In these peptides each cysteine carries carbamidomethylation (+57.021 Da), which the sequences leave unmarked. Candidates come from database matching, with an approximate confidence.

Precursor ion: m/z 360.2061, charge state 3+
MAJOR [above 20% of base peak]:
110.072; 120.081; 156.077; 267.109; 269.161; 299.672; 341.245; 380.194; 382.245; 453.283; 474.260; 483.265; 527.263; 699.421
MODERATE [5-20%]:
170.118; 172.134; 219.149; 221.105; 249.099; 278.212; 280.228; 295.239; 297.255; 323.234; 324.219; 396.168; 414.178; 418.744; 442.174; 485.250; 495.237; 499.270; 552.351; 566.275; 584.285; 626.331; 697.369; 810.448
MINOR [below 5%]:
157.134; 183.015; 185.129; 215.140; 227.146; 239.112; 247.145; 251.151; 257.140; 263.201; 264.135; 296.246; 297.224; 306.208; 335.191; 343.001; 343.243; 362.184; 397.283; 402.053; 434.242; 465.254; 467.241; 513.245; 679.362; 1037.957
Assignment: LEHFVAILH
Confidence in the match: very strong, 99%
Molecular formula: C52H79N13O12
Calculated mass: 1077.5971 Da
Precursor error: -0.6 ppm
Bonds covered: 8 of 8
Organism: Homo sapiens
Labelled peaks: y1 (156.077), y2 (269.161), y3 (382.245), y4 (453.283), y4++ (227.146), y5 (552.351), y6 (699.421), y7++ (418.744), y8++ (483.265), b3 (380.194), b4 (527.263), b4++ (264.135), b5 (626.331), b6 (697.369), b7 (810.448), y2-H2O (251.151), y8-H2O++ (474.260), b3-H2O (362.184), b6-H2O (679.362), a2 (215.140), a4 (499.270), internal-AI-CO (157.134), internal-AI (185.129), internal-FV-CO (219.149), internal-EH-CO (239.112), internal-FV (247.145), internal-EH-H2O (249.099), internal-EH (267.109), internal-EHF-H2O (396.168), internal-VAIL (397.283), internal-EHF (414.178), internal-EHFV (513.245), H immonium (110.072), F immonium (120.081)

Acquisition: The sample material stems from Homo sapiens. Spectra were acquired by HCD fragmentation.